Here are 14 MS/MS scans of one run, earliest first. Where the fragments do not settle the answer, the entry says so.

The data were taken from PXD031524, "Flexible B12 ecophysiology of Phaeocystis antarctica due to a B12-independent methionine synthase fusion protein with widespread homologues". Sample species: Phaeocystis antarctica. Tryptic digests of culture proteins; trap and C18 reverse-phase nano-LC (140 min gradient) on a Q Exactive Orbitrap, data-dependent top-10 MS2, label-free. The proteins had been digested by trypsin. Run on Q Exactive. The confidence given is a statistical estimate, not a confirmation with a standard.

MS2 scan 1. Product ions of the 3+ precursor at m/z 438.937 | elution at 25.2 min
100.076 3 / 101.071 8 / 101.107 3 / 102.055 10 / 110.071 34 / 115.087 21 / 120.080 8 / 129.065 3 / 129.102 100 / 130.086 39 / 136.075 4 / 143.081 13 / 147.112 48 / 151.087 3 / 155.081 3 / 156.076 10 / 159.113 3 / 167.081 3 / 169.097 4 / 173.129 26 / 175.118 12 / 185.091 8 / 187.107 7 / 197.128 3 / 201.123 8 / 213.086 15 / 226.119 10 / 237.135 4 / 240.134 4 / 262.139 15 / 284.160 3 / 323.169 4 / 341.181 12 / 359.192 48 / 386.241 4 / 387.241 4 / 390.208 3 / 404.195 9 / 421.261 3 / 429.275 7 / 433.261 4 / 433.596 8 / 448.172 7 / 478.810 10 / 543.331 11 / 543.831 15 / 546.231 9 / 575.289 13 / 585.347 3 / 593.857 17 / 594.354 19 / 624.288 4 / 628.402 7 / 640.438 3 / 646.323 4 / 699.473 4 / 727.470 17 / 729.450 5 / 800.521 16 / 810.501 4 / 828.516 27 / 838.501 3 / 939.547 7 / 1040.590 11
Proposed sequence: no reliable match

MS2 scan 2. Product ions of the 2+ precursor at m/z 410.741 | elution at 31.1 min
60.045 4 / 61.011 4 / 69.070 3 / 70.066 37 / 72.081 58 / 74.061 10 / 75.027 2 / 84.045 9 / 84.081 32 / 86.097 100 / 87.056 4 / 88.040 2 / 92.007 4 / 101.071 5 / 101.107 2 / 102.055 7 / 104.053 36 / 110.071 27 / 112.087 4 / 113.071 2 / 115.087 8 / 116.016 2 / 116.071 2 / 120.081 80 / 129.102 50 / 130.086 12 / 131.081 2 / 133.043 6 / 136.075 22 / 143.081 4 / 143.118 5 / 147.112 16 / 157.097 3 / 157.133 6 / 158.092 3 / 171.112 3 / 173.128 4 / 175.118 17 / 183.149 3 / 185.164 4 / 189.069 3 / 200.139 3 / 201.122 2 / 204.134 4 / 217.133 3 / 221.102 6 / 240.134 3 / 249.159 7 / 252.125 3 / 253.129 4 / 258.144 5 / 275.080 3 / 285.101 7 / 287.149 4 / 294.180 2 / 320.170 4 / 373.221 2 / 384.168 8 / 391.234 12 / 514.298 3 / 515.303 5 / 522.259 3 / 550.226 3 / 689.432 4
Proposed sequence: MGIKPFK
Estimated probability: 0.55
Close rivals: anything else (0.45)
Annotated peaks: y1 (147.112), y2 (294.180), y3 (391.234), y6 (689.432), b2 (189.069), y1-H2O (129.102), y1-NH3 (130.086), y3-H2O (373.221), GI-CO internal (143.118), GI internal (171.112), P immonium (70.066), K-NH3 immonium (84.081), L/I immonium (86.097), K immonium (101.107), M immonium (104.053), F immonium (120.081)

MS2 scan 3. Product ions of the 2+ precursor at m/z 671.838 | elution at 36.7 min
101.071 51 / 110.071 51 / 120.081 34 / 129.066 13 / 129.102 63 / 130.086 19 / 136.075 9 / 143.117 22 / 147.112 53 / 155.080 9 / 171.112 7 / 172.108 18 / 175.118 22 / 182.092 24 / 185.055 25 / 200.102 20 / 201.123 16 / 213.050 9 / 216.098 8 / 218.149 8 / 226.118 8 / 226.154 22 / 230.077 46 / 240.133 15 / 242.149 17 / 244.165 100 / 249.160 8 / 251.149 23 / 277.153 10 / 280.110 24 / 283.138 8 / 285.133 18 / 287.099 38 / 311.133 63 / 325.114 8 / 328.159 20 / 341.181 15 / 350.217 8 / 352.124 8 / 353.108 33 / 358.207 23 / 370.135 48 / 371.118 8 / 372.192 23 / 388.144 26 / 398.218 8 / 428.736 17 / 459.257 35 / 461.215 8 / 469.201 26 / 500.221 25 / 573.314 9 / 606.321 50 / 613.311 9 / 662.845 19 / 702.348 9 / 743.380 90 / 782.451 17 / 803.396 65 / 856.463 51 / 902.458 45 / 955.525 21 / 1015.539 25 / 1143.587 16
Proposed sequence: not identified

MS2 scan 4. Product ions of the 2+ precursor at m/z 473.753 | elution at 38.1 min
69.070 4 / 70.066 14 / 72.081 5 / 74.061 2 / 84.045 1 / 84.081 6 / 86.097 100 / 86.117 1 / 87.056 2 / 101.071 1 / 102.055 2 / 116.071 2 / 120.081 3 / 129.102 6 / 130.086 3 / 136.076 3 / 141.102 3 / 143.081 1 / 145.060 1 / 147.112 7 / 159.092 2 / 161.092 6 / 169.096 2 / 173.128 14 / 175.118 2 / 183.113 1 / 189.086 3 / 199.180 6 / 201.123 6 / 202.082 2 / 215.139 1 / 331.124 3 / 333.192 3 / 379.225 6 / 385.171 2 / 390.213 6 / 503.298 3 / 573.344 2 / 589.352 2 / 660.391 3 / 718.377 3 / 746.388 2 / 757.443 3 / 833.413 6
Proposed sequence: unassigned

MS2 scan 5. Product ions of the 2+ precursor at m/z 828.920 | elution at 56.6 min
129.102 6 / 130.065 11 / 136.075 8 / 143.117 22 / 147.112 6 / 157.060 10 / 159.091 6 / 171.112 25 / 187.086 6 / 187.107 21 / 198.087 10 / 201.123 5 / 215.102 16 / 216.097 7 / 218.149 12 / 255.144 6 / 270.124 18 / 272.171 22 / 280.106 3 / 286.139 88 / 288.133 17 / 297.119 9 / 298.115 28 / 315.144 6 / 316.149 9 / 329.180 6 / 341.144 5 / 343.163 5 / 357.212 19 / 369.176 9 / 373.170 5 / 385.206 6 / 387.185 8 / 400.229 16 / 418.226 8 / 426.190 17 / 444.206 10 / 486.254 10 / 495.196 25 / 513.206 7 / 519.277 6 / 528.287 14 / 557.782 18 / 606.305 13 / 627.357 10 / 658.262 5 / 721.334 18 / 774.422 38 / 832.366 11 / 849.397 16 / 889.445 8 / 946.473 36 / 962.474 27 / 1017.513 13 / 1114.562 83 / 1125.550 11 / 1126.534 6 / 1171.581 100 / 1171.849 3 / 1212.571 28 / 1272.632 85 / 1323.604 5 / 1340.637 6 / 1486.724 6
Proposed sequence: no confident match
Part of the spectrum fits: EWQSYLQDSTAEAK, charge 2, m/z 828.38; its peaks: y1 (147.112), y2 (218.149), y4 (418.226), y5 (519.277), y6 (606.305), y7 (721.334), y8 (849.397), y9 (962.474), y10 (1125.550), y11 (1212.571), y12 (1340.637)

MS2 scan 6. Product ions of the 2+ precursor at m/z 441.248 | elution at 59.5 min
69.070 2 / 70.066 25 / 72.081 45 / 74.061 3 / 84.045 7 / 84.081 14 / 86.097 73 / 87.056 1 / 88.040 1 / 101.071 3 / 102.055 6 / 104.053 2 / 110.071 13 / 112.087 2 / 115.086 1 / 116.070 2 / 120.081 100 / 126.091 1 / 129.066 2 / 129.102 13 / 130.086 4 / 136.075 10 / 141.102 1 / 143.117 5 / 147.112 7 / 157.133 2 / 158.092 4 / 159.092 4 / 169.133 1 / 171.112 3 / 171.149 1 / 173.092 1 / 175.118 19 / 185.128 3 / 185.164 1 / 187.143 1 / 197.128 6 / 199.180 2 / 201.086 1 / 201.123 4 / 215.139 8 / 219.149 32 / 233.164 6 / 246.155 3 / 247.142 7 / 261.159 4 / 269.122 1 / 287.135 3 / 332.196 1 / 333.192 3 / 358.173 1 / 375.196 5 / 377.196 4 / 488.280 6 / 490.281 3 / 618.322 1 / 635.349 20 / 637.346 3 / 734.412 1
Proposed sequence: FVFLAER
Estimated probability: 0.85
Close rivals: anything else (0.15)
Annotated peaks: y1 (175.118), y3 (375.196), y4 (488.280), y5 (635.349), y6 (734.412), b2 (247.142), y1-NH3 (158.092), y2-NH3 (287.135), y3-NH3 (358.173), y5-NH3 (618.322), a2 (219.149), LA-CO internal (157.133), AE-CO internal (173.092), LA internal (185.128), AE internal (201.086), FL-CO internal (233.164), FL internal (261.159), FLA internal (332.196), V immonium (72.081), E-H2O immonium (84.045), L/I immonium (86.097), E immonium (102.055), R-NH3 immonium (112.087), F immonium (120.081)

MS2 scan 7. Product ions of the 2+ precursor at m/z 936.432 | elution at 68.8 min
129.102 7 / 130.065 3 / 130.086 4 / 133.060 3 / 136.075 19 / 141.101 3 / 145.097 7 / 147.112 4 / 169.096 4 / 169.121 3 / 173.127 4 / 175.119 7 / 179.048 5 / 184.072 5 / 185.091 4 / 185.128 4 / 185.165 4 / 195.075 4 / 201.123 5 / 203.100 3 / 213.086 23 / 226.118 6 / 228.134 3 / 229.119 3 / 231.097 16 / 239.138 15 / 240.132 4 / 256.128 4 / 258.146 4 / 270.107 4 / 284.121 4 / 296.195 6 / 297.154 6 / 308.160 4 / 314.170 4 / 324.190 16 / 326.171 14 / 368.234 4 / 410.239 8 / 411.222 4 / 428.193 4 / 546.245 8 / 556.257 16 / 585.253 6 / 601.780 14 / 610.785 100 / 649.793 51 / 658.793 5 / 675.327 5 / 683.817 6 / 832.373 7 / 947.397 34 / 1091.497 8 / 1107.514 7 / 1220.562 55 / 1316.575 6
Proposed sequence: no confident match

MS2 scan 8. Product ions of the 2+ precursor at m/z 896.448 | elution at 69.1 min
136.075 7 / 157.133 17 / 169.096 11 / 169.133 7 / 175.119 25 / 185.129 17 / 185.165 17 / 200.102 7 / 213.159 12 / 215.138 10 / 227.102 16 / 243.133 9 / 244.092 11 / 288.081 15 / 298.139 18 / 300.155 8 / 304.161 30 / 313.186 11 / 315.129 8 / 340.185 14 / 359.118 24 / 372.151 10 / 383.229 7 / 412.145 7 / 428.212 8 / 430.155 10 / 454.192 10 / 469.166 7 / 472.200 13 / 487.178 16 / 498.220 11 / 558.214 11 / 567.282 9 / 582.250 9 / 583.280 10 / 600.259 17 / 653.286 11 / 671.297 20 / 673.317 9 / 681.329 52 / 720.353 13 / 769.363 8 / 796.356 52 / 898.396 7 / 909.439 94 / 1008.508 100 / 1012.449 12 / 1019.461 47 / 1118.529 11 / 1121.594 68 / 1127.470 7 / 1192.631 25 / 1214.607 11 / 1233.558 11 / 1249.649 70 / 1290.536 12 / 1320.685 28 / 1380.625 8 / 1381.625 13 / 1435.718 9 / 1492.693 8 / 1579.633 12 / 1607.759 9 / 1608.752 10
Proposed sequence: no reliable match

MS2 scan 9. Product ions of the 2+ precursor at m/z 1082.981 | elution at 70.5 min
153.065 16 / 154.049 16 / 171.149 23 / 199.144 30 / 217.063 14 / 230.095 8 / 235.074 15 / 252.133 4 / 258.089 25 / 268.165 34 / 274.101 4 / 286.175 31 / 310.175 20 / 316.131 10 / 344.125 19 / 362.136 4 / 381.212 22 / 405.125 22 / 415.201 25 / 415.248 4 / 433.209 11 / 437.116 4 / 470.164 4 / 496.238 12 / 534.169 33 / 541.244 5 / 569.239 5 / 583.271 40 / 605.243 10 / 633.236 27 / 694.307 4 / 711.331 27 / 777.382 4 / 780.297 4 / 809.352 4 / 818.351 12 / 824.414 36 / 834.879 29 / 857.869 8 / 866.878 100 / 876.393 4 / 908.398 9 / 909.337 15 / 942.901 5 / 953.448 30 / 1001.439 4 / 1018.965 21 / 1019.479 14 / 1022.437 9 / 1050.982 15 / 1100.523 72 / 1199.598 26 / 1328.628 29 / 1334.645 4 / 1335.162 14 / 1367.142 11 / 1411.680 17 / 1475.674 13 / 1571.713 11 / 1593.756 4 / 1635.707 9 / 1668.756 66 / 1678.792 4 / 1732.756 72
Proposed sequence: no peptide assigned

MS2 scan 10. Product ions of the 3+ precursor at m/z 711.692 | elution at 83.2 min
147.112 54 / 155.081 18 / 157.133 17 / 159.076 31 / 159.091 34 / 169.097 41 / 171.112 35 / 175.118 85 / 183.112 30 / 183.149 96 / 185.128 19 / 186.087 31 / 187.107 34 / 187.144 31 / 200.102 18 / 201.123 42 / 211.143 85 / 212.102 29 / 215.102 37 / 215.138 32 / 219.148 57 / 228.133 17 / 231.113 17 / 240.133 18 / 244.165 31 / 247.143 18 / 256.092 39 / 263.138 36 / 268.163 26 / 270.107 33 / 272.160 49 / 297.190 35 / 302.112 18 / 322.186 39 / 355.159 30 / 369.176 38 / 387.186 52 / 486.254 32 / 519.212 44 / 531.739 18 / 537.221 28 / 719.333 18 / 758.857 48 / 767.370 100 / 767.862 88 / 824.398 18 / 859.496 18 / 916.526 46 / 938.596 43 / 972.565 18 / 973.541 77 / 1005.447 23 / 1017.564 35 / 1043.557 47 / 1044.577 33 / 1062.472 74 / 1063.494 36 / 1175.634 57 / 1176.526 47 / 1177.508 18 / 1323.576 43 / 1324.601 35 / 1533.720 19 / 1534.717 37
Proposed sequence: no reliable match

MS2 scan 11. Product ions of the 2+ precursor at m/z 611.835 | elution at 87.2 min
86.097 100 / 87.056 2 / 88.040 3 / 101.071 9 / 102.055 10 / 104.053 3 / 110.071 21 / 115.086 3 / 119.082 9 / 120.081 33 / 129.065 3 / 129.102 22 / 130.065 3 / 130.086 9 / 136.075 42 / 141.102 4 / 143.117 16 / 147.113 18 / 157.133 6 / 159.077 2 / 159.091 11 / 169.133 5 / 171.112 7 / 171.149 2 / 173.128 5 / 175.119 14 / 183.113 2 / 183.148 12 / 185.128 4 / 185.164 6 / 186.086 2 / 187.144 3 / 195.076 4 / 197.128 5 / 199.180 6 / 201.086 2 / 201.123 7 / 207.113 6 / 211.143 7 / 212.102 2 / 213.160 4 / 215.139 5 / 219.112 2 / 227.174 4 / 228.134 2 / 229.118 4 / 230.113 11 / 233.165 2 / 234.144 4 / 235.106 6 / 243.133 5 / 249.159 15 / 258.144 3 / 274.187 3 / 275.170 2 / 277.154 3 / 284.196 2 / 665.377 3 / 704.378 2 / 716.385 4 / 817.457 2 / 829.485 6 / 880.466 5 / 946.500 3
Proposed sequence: YLELEDLISK
Estimated probability: 0.40
Close rivals: anything else (0.60)
Annotated peaks: y1 (147.113), y2 (234.144), y6 (704.378), y7 (817.457), y8 (946.500), b2 (277.154), y1-H2O (129.102), y1-NH3 (130.086), a2 (249.159), L/I immonium (86.097), D immonium (88.040), E immonium (102.055), Y immonium (136.075)

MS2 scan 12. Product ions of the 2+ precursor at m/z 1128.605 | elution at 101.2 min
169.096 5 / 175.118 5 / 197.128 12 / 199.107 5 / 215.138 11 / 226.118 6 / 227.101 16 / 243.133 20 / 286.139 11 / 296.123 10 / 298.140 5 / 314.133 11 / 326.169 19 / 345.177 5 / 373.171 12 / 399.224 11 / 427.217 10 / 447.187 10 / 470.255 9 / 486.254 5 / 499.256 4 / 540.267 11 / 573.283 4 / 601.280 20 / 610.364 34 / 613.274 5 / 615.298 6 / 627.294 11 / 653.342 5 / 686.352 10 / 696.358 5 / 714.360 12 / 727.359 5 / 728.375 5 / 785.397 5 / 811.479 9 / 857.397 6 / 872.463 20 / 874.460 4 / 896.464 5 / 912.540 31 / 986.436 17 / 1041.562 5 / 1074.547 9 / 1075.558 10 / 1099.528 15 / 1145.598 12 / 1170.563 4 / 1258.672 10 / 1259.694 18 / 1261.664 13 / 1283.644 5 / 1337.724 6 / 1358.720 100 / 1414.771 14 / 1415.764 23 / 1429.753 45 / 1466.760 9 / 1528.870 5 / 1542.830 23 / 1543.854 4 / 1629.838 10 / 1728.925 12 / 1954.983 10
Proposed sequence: unknown

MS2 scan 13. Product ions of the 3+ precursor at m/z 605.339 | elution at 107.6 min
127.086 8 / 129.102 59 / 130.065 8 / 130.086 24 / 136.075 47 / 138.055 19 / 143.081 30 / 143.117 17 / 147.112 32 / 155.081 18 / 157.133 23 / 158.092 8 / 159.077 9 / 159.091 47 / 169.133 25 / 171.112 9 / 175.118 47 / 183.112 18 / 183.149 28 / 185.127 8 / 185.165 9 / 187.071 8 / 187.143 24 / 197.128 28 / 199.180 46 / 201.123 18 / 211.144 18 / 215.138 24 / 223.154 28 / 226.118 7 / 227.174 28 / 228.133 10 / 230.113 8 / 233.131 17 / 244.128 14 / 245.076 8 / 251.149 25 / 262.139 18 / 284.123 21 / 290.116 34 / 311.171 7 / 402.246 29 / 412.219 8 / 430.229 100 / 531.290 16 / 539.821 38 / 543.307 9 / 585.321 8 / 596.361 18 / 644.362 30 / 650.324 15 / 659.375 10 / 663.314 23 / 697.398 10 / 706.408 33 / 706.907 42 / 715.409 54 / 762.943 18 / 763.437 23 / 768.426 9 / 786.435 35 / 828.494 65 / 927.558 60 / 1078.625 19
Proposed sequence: no reliable match

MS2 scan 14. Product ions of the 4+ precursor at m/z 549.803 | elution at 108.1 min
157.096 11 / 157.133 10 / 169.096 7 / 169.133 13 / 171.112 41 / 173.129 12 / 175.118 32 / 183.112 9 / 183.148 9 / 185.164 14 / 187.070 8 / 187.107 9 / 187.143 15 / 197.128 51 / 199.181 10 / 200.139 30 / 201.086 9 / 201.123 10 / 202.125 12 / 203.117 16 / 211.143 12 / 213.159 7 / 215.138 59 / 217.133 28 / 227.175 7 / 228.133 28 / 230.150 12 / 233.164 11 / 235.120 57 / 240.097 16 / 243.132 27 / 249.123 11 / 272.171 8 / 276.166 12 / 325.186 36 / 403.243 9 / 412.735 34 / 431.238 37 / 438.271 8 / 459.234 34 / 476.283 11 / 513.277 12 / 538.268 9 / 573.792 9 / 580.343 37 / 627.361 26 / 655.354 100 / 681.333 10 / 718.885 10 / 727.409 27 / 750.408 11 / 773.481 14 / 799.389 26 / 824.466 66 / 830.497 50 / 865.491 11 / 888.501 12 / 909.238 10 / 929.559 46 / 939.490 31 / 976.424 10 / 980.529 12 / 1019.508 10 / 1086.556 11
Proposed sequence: no reliable match